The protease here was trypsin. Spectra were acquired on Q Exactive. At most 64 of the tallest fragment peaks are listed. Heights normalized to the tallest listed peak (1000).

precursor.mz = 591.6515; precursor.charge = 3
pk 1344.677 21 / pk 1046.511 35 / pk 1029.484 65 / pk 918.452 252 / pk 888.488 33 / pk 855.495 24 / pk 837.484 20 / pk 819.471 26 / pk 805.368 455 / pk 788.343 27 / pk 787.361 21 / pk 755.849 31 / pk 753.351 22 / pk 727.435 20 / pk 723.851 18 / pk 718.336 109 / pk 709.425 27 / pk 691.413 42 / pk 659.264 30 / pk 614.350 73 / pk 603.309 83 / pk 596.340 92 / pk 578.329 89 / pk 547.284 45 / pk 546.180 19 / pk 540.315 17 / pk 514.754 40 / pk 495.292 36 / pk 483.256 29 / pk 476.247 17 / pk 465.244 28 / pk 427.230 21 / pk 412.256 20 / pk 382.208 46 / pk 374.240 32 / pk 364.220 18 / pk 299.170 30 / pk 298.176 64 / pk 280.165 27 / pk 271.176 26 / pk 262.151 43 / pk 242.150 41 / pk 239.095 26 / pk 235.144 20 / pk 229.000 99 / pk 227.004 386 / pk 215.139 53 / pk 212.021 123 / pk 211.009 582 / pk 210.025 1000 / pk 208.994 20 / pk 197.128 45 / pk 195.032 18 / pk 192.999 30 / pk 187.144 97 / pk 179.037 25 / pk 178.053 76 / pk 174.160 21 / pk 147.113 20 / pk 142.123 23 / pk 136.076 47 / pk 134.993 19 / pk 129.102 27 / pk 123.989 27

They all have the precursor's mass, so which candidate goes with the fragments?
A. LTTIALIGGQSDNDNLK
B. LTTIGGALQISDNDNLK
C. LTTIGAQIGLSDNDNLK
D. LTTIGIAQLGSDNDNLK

B, that is, LTTIGGALQISDNDNLK.

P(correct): 0.99
Ion assignments: 147.11 y1 | 374.24 y3 | 603.31 y5 | 718.34 y6 | 805.37 y7 | 918.45 y8 | 1046.51 y9 | 1344.68 y13 | 215.14 b2 | 614.35 b7 | 727.44 b8 | 855.50 b9 | 129.10 y1-H2O | 787.36 y7-H2O | 788.34 y7-NH3 | 1029.48 y9-NH3 | 514.75 y9-H2O(2+) | 197.13 b2-H2O | 298.18 b3-H2O | 596.34 b7-H2O | 709.43 b8-H2O | 837.48 b9-H2O | 187.14 a2 | 242.15 internal-GAL | 299.17 internal-IGGA